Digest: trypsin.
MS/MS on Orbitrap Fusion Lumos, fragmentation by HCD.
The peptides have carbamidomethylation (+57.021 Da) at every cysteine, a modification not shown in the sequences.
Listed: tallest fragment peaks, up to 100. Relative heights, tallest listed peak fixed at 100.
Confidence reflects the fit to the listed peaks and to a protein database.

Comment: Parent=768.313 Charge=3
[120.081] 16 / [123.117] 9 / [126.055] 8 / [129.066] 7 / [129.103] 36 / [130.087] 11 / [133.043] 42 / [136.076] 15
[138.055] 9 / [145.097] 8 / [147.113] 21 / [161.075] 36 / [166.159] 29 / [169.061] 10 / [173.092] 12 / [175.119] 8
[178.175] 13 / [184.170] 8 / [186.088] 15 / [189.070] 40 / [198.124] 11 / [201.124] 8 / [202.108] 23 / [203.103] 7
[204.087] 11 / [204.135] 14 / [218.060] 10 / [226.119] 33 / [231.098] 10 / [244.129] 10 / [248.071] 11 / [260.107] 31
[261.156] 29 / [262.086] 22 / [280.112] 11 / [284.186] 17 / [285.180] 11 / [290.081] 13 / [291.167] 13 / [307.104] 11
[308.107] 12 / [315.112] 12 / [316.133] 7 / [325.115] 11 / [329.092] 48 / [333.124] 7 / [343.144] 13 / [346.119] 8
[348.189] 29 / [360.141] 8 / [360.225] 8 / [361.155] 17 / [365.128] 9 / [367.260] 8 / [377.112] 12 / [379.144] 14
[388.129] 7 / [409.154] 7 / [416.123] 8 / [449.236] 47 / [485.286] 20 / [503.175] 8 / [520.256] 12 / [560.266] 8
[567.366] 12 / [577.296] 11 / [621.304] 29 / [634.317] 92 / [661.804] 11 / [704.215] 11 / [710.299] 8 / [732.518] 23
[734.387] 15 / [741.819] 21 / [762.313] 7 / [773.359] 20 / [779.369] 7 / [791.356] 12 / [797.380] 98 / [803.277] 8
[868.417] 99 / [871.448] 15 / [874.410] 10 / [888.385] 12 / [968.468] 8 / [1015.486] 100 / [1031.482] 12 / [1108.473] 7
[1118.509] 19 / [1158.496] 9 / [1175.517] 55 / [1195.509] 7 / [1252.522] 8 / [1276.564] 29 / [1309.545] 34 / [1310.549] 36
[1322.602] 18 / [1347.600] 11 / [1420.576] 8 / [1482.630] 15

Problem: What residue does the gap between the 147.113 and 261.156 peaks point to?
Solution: The peaks are 114.043 apart, matching asparagine (N) with residue mass 114.043.

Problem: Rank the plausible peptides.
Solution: QGCSCEVCGFSCHITCVNK
Probability: 99%
Lower-ranked matches: none in contention

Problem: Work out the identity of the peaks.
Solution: 147.113 (y1); 261.156 (y2); 360.225 (y3); 520.256 (y4); 621.304 (y5); 734.387 (y6); 871.448 (y7); 1031.482 (y8); 1118.509 (y9); 1322.602 (y11); 661.804 (y11 2+); 1482.630 (y12); 741.819 (y12 2+); 791.356 (y13 2+); 186.088 (b2); 346.119 (b3); 129.103 (y1-H2O); 130.087 (y1-NH3); 244.129 (y2-NH3); 169.061 (b2-NH3); 329.092 (b3-NH3); 416.123 (b4-NH3); 704.215 (b6-H2O); 803.277 (b7-H2O); 762.313 (precursor-H2O 3+); 365.128 (int CGF); 377.112 (int SCE); 120.081 (immonium F); 133.043 (immonium C(cam))
Probably mixed in: GMATCFAYGQTGSGK, 2+, precursor 768.34. Ions: 189.070 (b2); 204.135 (y2); 260.107 (b3); 291.167 (y3); 348.189 (y4); 361.155 (b4); 449.236 (y5); 577.296 (y6); 634.317 (y7); 797.380 (y8); 868.417 (y9); 1015.486 (y10); 1175.517 (y11); 1276.564 (y12); 1347.600 (y13)